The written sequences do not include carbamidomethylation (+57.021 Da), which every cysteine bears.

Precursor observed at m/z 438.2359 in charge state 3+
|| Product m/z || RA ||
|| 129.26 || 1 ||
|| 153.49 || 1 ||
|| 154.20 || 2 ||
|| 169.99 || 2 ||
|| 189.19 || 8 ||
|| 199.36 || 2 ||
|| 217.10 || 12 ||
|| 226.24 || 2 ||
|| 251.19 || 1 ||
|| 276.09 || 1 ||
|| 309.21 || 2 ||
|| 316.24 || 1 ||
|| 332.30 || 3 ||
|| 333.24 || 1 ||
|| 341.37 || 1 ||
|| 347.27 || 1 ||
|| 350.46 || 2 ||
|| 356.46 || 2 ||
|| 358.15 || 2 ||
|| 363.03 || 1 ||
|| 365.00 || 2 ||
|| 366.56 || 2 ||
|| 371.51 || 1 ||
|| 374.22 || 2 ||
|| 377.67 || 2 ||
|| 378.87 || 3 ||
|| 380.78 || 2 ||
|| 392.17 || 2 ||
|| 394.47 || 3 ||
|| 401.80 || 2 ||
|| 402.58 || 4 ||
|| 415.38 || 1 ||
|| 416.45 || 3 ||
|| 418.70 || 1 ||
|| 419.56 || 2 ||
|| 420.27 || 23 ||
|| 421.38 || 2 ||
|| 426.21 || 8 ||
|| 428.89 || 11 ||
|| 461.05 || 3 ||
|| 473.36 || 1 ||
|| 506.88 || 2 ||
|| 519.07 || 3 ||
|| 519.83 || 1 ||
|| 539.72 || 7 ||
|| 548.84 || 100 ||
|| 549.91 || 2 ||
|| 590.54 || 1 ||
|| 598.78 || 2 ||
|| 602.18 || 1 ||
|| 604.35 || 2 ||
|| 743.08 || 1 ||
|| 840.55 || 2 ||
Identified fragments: [(189.19, "a2"), (217.10, "b2"), (358.15, "y6 2+"), (374.22, "y3"), (420.27, "b7 2+"), (548.84, "y9 2+")]
Call: SEPHFLEVLNK, high
Modifications: none | Elemental formula: C60H93N15O18 | Theoretical neutral mass: 1311.6823 Da | Backbone bonds with an ion: 4 of 10 | Protein match: Sugar-phosphatase (C8U37_11727, A0A2T5IF16) | Location: 183-193 | Precursor neutral mass: 1311.686 Da

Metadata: In terms of species, the sample is from Trichococcus patagoniensis. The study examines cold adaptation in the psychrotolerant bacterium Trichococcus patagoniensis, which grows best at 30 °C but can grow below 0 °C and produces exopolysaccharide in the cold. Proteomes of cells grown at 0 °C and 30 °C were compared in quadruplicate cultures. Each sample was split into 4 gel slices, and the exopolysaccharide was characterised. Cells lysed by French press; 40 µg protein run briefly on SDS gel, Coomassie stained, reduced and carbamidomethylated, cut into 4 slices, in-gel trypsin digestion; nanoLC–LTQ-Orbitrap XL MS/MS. Recorded for this sample: strain: DSM 18806T; material: cells; treatment: growth at 30 °C; extract: French press lysate, in-gel tryptic digest; fraction: gel slice c. Digested with trypsin. Fragmentation technique: CID. Fragment m/z values are accurate only to about 0.5.